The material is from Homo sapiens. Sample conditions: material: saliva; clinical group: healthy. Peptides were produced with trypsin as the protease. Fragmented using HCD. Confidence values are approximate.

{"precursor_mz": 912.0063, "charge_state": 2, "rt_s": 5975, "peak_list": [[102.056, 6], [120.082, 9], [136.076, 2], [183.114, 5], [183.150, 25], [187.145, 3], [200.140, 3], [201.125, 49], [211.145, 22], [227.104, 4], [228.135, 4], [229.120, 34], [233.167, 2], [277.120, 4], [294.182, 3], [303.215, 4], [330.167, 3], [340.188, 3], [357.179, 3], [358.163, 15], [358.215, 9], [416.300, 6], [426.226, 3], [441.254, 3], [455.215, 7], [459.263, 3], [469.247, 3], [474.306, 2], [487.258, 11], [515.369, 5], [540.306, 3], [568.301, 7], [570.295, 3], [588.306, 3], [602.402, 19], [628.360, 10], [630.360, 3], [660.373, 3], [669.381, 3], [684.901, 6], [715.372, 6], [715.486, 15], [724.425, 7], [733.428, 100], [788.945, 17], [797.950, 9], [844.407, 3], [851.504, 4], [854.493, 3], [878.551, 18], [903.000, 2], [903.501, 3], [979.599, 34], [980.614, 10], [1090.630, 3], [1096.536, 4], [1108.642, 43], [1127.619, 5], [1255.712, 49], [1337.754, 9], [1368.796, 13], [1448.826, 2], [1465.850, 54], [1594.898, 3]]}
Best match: N[Deamidated]LEPLFETYLSVLRK
Conf.: 99%
Calculated mass: 1821.9877 Da
Mass error: +5.7 ppm
Share of listed intensity explained: 89%
Backbone bonds with an ion: 13 of 14
Measured neutral mass: 1821.998 Da
Order taken from the database: R14-K15
Matched peaks: 102.06 (imm. E) | 120.08 (imm. F) | 136.08 (imm. Y) | 183.15 (int. PL-CO) | 201.13 (a2) | 211.15 (int. PL) | 227.10 (int. EP) | 229.12 (b2) | 277.12 (int. FE) | 303.22 (y2) | 330.17 (a3) | 340.19 (int. LEP) | 358.16 (b3) | 358.22 (int. PLF) | 416.30 (y3) | 455.22 (b4) | 487.26 (int. EPLF) | 515.37 (y4) | 540.31 (a5) | 568.30 (b5) | 588.31 (int. PLFET) | 602.40 (y5) | 628.36 (y10(2+)) | 684.90 (y11(2+)) | 715.37 (b6) | 715.49 (y6) | 724.43 (y12-H2O(2+)) | 733.43 (y12(2+)) | 788.95 (y13-H2O(2+)) | 797.95 (y13(2+)) | 844.41 (b7) | 854.49 (y14(2+)) | 878.55 (y7) | 903.00 (precursor-H2O(2+)) | 903.50 (precursor-NH3(2+)) | 979.60 (y8) | 1090.63 (y9-H2O) | 1108.64 (y9) | 1255.71 (y10) | 1368.80 (y11) | 1448.83 (y12-NH3) | 1465.85 (y12) | 1594.90 (y13)